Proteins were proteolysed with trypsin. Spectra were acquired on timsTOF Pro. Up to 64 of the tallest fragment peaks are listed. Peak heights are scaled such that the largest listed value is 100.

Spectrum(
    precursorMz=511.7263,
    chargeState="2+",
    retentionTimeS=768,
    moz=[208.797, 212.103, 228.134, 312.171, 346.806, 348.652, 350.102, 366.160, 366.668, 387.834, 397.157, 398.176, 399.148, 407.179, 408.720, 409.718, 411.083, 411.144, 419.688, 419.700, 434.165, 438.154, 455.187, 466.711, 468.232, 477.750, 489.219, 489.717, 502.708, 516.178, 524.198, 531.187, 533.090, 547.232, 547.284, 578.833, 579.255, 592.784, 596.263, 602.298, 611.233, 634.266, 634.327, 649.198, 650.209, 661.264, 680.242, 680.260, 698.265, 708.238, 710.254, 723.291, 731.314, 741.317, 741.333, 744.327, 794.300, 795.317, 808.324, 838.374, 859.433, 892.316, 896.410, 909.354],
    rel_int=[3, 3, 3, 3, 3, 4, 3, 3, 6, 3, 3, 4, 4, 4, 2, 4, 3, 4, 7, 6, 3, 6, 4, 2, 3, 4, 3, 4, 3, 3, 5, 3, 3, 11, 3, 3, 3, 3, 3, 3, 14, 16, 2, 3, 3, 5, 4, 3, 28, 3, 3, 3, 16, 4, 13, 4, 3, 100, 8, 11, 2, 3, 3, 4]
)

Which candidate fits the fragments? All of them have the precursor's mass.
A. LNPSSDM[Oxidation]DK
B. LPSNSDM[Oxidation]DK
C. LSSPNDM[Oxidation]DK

A fits best. How many b and y ions match? 7 for A, 4 for B and 3 for C.

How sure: 0.99
Peak identities: 524.20 y4 | 611.23 y5 +S | 698.27 y6 +S | 795.32 y7 +P | 909.35 y8 +N | 455.19 y8^2 | 228.13 b2 +LN | 547.23 y5-CH4SO | 634.27 y6-CH4SO | 680.26 y6-H2O | 731.31 y7-CH4SO | 596.26 b6-H2O | 350.10 SDM[Oxidation] internal